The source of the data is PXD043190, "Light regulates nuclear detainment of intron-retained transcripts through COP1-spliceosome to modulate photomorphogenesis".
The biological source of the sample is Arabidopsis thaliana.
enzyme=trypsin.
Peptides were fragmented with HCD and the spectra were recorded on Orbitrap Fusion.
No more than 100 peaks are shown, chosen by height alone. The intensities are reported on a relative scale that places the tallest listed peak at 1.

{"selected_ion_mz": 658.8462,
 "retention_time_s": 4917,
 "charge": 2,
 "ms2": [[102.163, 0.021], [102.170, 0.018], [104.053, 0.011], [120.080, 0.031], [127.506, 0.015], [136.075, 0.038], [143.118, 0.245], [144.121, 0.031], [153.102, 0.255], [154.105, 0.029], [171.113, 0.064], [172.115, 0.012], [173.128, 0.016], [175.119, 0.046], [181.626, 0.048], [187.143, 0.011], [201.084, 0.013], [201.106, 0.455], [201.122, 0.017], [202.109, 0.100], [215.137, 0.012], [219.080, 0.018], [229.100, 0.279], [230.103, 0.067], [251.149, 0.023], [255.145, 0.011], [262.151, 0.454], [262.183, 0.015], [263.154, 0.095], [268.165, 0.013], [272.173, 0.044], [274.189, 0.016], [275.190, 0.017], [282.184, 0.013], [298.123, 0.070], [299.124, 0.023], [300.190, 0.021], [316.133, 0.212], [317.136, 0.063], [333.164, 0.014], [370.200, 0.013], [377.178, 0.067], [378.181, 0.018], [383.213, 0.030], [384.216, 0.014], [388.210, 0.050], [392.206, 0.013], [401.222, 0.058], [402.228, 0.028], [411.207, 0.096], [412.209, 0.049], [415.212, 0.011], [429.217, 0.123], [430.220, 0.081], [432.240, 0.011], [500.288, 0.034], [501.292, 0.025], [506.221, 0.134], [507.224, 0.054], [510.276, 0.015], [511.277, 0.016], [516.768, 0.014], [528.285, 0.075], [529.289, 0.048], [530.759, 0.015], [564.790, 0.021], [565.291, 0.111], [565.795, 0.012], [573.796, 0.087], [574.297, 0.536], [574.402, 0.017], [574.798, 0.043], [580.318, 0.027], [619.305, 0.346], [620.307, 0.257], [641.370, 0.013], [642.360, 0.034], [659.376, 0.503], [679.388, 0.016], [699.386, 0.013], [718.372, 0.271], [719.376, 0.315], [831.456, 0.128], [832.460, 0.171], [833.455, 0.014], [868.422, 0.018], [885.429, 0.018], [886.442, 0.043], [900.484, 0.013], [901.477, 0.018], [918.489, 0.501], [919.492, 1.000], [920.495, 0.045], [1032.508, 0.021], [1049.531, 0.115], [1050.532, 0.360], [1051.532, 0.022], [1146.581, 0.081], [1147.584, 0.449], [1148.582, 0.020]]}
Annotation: {"175.119": "y1 +R", "262.151": "y2 +S", "377.178": "y3 +D", "506.221": "y4 +E", "619.305": "y5 +L", "718.372": "y6 +V", "831.456": "y7 +L", "918.489": "y8 +S", "1049.531": "y9 +M", "1146.581": "y10 +P", "573.796": "y10 2+", "171.113": "b2 +AV", "268.165": "b3 +P", "900.484": "y8-H2O", "1032.508": "y9-NH3", "564.790": "y10-H2O 2+", "153.102": "b2-H2O", "143.118": "a2", "282.184": "SLV-H2O internal", "298.123": "PMS-H2O internal", "300.190": "SLV internal", "316.133": "PMS internal", "429.217": "PMSL internal", "528.285": "PMSLV internal", "641.370": "PMSLVL internal", "104.053": "imm. M", "144.121": "a2 iso1", "154.105": "b2-H2O iso1", "172.115": "b2 iso1", "263.154": "y2 iso1", "299.124": "PMS-H2O internal iso1", "317.136": "PMS internal iso1", "378.181": "y3 iso1", "507.224": "y4 iso1", "529.289": "PMSLV internal iso1", "620.307": "y5 iso1"}
Match: AVPMSLVLEDSR
Confidence: almost certain, 99%
Modifications: none | Chemical formula: C56H97N15O19S | Calculated monoisotopic mass: 1315.6806 Da | Backbone bonds with an ion: 10 of 11 | Observed mass: 1315.678 Da | Order not shown by the fragments: A1-V2